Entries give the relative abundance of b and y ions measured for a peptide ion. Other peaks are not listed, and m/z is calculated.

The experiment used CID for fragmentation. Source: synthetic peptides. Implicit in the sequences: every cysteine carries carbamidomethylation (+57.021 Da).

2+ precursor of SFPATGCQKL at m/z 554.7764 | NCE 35
235.108 30 b2
403.198 20 b4
437.726 999 y8 2+
489.229 40 b9 2+
504.245 20 b5
605.308 30 y5
706.355 20 y6
777.392 10 y7
849.356 10 b8
874.445 140 y8

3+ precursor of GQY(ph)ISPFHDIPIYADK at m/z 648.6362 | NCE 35
186.087 10 b2
262.140 10 y2
333.177 10 y3
353.692 20 y6 2+
429.117 140 b3
496.240 40 y4
505.710 30 b8 2+
536.277 100 y9 2+
542.201 40 b4
563.224 100 b9 2+
609.324 30 y5
619.766 140 b10 2+
629.233 90 b5
658.338 110 y11 2+
701.854 280 y12 2+
706.377 240 y6
724.834 10 b12 2+
758.396 370 y13 2+
806.366 20 b13 2+
819.461 60 y7
841.884 20 b14 2+
873.354 20 b7
879.911 999 y14 2+
899.398 20 b15 2+
934.488 100 y8
1071.547 10 y9
1125.440 10 b9
1238.524 20 b10

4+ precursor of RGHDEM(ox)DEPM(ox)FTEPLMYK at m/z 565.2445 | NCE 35
221.112 20 y3 2+
233.611 20 b4 2+
298.133 60 b5 2+
310.176 80 y2
326.180 130 y5 2+
329.459 20 b8 3+
351.189 30 b3
361.810 90 b9 3+
371.650 30 b6 2+
390.702 30 y6 2+
410.822 430 b10 3+
429.164 80 b7 2+
441.217 100 y3
459.845 130 b11 3+
466.216 60 b4
493.527 10 b12 3+
493.685 999 b8 2+
514.760 80 y8 2+
536.542 170 b13 3+
542.212 130 b9 2+
554.301 100 y4
588.277 10 y9 2+
595.258 30 b5
606.587 50 b15 3+
615.729 609 b10 2+
636.804 90 y10 2+
650.267 70 b16 3+
651.353 619 y5
682.283 30 y16 3+
689.264 140 b11 2+
701.325 979 y11 2+
704.622 60 b17 3+
739.787 70 b12 2+
742.294 10 b6
758.839 20 y12 2+
780.396 190 y6
804.309 150 b13 2+
832.356 10 y13 2+
857.321 20 b7
881.444 170 y7
909.377 100 b15 2+
974.897 40 b16 2+
986.363 10 b8
1028.512 130 y8

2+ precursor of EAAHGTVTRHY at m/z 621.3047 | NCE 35
201.087 10 b2
319.140 210 y2
409.183 220 b4
417.217 40 y7 2+
462.238 70 b9 2+
466.204 70 b5
475.241 90 y3
485.746 759 y8 2+
521.265 340 y9 2+
530.768 999 b10 2+
556.783 280 y10 2+
567.252 50 b6
576.289 240 y4
666.321 50 b7
675.357 150 y5
767.368 10 b8
776.405 210 y6
833.426 859 y7
923.469 210 b9
970.485 100 y8
1041.522 10 y9
1060.528 20 b10

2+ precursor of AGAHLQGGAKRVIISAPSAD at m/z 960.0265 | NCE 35
292.114 10 y3
337.162 40 b4
389.167 260 y4
450.246 100 b5
460.204 100 y5
547.236 40 y6
578.305 150 b6
630.370 50 b13 2+
635.326 60 b7
660.320 40 y7
686.912 250 b14 2+
692.347 90 b8
730.428 130 b15 2+
735.407 40 y15 2+
763.385 40 b9
765.947 999 b16 2+
814.473 90 b17 2+
857.989 160 b18 2+
860.479 200 y17 2+
872.472 20 y9
891.480 70 b10
893.508 490 b19 2+
895.997 110 y18 2+
924.508 100 y19 2+
1028.573 110 y10
1047.581 60 b11
1146.649 40 b12
1156.668 70 y11
1227.706 40 y12
1259.733 290 b13
1284.727 100 y13
1341.749 160 y14
1372.817 430 b14
1459.849 100 b15
1469.807 90 y15
1530.886 460 b16
1582.891 70 y16

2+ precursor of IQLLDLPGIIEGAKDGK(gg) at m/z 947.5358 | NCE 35
318.177 40 y2
355.234 90 b3
433.204 40 y3
468.318 40 b4
551.299 10 y10 2+
561.299 90 y4
583.345 140 b5
599.825 30 y11 2+
632.336 30 y5
656.367 30 y12 2+
689.358 150 y6
696.429 130 b6
713.880 20 y13 2+
731.437 10 b14 2+
770.422 30 y14 2+
788.951 30 b15 2+
793.482 20 b7
817.462 20 b16 2+
818.400 170 y7
826.965 150 y15 2+
850.503 50 b8
890.994 100 y16 2+
931.484 240 y8
963.587 80 b9
1044.568 40 y9
1076.671 70 b10
1101.590 80 y10
1198.643 999 y11
1205.714 50 b11
1262.735 30 b12
1311.727 200 y12
1333.773 60 b13
1426.754 160 y13
1461.868 20 b14
1539.838 40 y14
1576.895 70 b15
1633.916 10 b16
1652.922 40 y15